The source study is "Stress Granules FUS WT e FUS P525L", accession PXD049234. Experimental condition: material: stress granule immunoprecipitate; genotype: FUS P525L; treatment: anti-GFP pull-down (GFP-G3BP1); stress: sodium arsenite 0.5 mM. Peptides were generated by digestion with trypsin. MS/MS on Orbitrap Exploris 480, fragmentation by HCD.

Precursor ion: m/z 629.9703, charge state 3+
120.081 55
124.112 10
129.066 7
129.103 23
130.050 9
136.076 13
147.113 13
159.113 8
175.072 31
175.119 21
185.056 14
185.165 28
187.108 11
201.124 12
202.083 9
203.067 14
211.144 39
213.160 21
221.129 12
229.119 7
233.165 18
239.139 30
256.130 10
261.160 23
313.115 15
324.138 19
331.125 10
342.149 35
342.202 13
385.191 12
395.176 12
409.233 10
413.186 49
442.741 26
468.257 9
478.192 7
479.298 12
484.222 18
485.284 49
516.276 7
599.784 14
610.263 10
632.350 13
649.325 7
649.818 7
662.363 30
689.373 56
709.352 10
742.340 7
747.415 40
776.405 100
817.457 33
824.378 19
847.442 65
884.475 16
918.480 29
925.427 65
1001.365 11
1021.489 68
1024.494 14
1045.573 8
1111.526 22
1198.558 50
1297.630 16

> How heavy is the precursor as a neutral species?
Neutral mass: 1886.889 Da; formula: (m/z − 1.00728) × 3.

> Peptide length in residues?
17 residues in total.

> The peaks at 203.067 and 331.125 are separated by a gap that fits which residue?
The interval measures 128.058 and matches glutamine (Q), residue mass 128.059.

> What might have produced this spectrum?
DSQFLVSSVTDDDFGKK
Probability: 0.99

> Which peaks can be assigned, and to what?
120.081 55 F immonium
124.112 10 unassigned
129.066 7 unassigned
129.103 23 y1-H2O
130.050 9 unassigned
136.076 13 unassigned
147.113 13 y1
159.113 8 unassigned
175.072 31 a2
175.119 21 unassigned
185.056 14 b2-H2O
185.165 28 unassigned
187.108 11 unassigned
201.124 12 unassigned
202.083 9 unassigned
203.067 14 b2
211.144 39 unassigned
213.160 21 unassigned
221.129 12 unassigned
229.119 7 unassigned
233.165 18 unassigned
239.139 30 unassigned
256.130 10 unassigned
261.160 23 unassigned
313.115 15 b3-H2O
324.138 19 unassigned
331.125 10 b3
342.149 35 unassigned
342.202 13 unassigned
385.191 12 unassigned
395.176 12 unassigned
409.233 10 unassigned
413.186 49 unassigned
442.741 26 unassigned
468.257 9 unassigned
478.192 7 b4
479.298 12 y4
484.222 18 unassigned
485.284 49 unassigned
516.276 7 unassigned
599.784 14 y11²⁺
610.263 10 unassigned
632.350 13 unassigned
649.325 7 unassigned
649.818 7 unassigned
662.363 30 unassigned
689.373 56 unassigned
709.352 10 y6
742.340 7 unassigned
747.415 40 unassigned
776.405 100 unassigned
817.457 33 unassigned
824.378 19 y7
847.442 65 unassigned
884.475 16 unassigned
918.480 29 unassigned
925.427 65 y8
1001.365 11 unassigned
1021.489 68 unassigned
1024.494 14 y9
1045.573 8 unassigned
1111.526 22 y10
1198.558 50 y11
1297.630 16 y12

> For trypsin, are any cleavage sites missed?
The missed-cleavage count is 1, with no cut after K16.

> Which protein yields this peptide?
NF-X1-type zinc finger protein NFXL1 (NFXL1, Q6ZNB6), residues 194 to 210.

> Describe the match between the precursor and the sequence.
Against the calculated m/z of 629.9705, the error is -0.4 ppm.